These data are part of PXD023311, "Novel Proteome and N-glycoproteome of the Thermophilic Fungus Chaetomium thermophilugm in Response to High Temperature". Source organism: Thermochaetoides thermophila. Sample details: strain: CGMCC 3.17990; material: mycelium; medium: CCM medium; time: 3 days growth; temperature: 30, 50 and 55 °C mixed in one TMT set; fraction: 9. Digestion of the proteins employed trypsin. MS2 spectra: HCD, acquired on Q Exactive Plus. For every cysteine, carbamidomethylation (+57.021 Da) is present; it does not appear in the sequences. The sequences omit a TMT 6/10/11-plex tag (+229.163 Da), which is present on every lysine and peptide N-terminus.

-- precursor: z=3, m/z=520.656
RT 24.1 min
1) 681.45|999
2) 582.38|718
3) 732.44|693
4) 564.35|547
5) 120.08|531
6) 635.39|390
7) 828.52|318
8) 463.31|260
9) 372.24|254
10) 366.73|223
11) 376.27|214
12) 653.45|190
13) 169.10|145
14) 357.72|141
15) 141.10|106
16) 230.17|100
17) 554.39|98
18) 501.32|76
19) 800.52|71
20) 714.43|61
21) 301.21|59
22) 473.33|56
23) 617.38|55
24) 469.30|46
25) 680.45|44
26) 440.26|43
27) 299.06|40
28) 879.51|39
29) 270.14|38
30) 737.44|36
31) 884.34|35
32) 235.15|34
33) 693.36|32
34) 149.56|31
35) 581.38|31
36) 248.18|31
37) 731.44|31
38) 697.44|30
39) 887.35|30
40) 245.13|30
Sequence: AAPLVFPATSK
Chance of being right: 99%
Mods: only the fixed ones; Elemental formula: C68[13C]8H124N14[15N]2O18; Backbone bonds with an ion: 10 of 10; Protein match: Acyl-protein thioesterase 1 (CTHT_0012390, G0S154); Residues: 8-18; Species: Chaetomium thermophilum; Neutral mass: 1558.946 Da; Residues the ladder does not order: none
Marked peaks:
1) 681.45|999 b5
2) 582.38|718 b4
3) 732.44|693 y5
4) 564.35|547 y3
5) 120.08|531 imm F
6) 635.39|390 y4
7) 828.52|318 b6
8) 463.31|260 y2
9) 372.24|254 b2
10) 366.73|223 y5(2+)
11) 376.27|214 y1
12) 653.45|190 a5
13) 169.10|145 internal AP
14) 357.72|141 y5-H2O(2+)
15) 141.10|106 internal AP-CO
16) 230.17|100 tag ion
17) 554.39|98 a4
18) 501.32|76 none
19) 800.52|71 a6
20) 714.43|61 y5-H2O
21) 301.21|59 b1
22) 473.33|56 none
23) 617.38|55 y4-H2O
24) 469.30|46 b3
25) 680.45|44 none
26) 440.26|43 y6(2+)
27) 299.06|40 none
28) 879.51|39 y6
29) 270.14|38 internal PAT
30) 737.44|36 none
31) 884.34|35 none
32) 235.15|34 none
33) 693.36|32 none
34) 149.56|31 none
35) 581.38|31 none
36) 248.18|31 none
37) 731.44|31 none
38) 697.44|30 none
39) 887.35|30 none
40) 245.13|30 internal FP